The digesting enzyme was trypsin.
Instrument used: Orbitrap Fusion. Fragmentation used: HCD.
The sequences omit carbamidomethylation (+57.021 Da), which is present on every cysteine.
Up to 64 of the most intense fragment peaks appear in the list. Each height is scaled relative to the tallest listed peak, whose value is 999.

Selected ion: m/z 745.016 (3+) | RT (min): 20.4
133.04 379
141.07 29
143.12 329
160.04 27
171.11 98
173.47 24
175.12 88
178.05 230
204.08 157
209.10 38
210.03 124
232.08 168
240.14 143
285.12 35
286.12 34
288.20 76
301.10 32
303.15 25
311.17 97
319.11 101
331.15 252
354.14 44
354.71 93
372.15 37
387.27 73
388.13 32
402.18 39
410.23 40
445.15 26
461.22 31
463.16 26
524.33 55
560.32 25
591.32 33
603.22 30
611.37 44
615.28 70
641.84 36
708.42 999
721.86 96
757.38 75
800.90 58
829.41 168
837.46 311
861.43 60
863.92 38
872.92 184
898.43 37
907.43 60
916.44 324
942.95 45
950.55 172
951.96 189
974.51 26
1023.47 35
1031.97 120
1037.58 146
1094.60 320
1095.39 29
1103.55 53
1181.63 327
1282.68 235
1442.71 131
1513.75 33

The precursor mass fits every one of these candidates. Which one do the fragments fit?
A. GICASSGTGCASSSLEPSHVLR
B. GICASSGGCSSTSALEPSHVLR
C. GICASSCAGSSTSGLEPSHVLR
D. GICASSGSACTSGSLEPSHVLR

D
Matched b and y fragment ions: 23 for A, 18 for B, 20 for C and 28 for D.

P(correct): 99%
Interpreted peaks:
m/z 175.12: y1
m/z 288.20: y2
m/z 387.27: y3
m/z 524.33: y4
m/z 611.37: y5
m/z 708.42: y6
m/z 354.71: y6++
m/z 837.46: y7
m/z 950.55: y8
m/z 1037.58: y9
m/z 1094.60: y10
m/z 1181.63: y11
m/z 591.32: y11++
m/z 1282.68: y12
m/z 641.84: y12++
m/z 1442.71: y13
m/z 721.86: y13++
m/z 1513.75: y14
m/z 757.38: y14++
m/z 800.90: y15++
m/z 829.41: y16++
m/z 872.92: y17++
m/z 916.44: y18++
m/z 951.96: y19++
m/z 1031.97: y20++
m/z 171.11: b2
m/z 331.15: b3
m/z 402.18: b4
m/z 410.23: y7-H2O++
m/z 863.92: y17-H2O++
m/z 907.43: y18-H2O++
m/z 942.95: y19-H2O++
m/z 1023.47: y20-NH3++
m/z 143.12: a2
m/z 303.15: a3
m/z 204.08: internal-CA-CO
m/z 232.08: internal-CA
m/z 301.10: internal-CAS-H2O
m/z 319.11: internal-CAS
m/z 133.04: immonium C(cam)